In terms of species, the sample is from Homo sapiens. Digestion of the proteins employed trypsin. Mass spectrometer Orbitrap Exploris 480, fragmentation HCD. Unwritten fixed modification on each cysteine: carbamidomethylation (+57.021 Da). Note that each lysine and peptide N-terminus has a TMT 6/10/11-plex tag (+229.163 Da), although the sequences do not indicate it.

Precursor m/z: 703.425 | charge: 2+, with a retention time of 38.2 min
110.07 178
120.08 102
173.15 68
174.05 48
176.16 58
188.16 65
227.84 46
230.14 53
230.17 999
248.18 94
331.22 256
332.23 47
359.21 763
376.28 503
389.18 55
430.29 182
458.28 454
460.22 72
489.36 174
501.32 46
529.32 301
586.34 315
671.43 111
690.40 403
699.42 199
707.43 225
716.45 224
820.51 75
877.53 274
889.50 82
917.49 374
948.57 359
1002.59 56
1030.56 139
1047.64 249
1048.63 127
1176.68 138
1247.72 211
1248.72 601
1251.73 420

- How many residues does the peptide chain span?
  Residue count: 8.

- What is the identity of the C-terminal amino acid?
  Lysine, K.

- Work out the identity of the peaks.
  230.17 is whole tag; 331.22 is a1; 359.21 is b1; 376.28 is y1; 389.18 is internal GLW[+31.9898]; 430.29 is a2; 458.28 is b2; 460.22 is internal AGLW[+31.9898]; 489.36 is y2; 501.32 is a3; 529.32 is b3; 586.34 is b4; 671.43 is a5; 690.40 is y3-NH3; 699.42 is b5; 707.43 is y3; 820.51 is y4; 877.53 is y5; 889.50 is a6; 917.49 is b6; 948.57 is y6; 1047.64 is y7

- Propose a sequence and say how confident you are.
  EVAGLW[+31.9898]IK (highly likely)

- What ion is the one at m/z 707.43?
  mz=707.43; ion=y3; description=the last 3 residues (WIK), charge 1+

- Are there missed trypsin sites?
  None.